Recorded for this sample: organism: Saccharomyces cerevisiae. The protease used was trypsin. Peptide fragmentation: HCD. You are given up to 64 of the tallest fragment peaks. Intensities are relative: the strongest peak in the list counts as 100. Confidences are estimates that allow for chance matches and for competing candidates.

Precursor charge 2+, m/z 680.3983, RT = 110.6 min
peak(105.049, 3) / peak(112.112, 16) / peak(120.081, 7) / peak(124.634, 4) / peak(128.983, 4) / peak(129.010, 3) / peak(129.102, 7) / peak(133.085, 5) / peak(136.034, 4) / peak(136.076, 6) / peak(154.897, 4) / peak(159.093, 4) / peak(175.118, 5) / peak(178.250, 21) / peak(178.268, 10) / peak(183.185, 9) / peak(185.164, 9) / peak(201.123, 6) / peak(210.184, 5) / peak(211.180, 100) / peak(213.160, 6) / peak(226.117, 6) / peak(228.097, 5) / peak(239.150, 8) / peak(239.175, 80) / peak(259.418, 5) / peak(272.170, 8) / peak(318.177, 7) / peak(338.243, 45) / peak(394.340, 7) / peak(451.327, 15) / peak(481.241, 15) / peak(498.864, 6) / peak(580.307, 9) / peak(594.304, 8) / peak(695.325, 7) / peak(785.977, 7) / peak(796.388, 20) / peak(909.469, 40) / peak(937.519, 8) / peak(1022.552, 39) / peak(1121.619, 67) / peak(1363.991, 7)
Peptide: [+26.0157]-VIVILTDVYGNK, strong
Explained intensity: 71% | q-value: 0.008 | Measured neutral mass: 1358.782 Da | Order not fixed by the main ion series: V1-I2, T6-D7, G10-K12
Annotated peaks:
- y3, 318.177
- y4, 481.241
- y5, 580.307
- y7, 796.388
- y8, 909.469
- y9, 1022.552
- y10, 1121.619
- b2, 239.175
- b3, 338.243
- b4, 451.327
- y1-H2O, 129.102
- a2, 211.180
- int IV-CO, 185.164
- int IV, 213.160
- imm Y, 136.076